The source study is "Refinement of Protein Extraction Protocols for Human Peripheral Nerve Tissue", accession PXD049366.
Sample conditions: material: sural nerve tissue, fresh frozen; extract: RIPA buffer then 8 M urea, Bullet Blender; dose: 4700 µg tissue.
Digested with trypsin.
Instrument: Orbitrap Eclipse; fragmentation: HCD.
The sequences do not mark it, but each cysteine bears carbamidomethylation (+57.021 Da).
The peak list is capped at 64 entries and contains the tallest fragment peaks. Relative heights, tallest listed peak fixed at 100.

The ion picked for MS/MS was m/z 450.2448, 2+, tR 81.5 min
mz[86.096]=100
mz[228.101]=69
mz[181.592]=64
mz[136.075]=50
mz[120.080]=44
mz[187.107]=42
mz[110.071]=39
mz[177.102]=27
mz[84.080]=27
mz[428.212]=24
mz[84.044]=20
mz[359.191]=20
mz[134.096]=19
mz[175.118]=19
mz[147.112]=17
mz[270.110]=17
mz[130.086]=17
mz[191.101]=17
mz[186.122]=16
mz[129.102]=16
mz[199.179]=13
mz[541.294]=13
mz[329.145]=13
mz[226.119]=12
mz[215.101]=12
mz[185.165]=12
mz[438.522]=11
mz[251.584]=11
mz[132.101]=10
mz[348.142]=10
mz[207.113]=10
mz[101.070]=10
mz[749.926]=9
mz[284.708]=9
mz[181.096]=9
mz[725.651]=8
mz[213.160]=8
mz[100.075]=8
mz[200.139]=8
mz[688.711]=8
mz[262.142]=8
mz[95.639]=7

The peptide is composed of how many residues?
Its length is 9 residues.

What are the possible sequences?
1. DVNVIPATA (confidence 0.99)

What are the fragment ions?
mz,ion
86.096,imm. L/I
187.107,a2
191.101,y2
215.101,b2
262.142,y3
329.145,b3
359.191,y4
428.212,b4
541.294,b5

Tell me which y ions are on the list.
y2, y3 and y4.

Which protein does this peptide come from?
IgG receptor FcRn large subunit p51 (FCGRT, P55899), residues 357 to 365.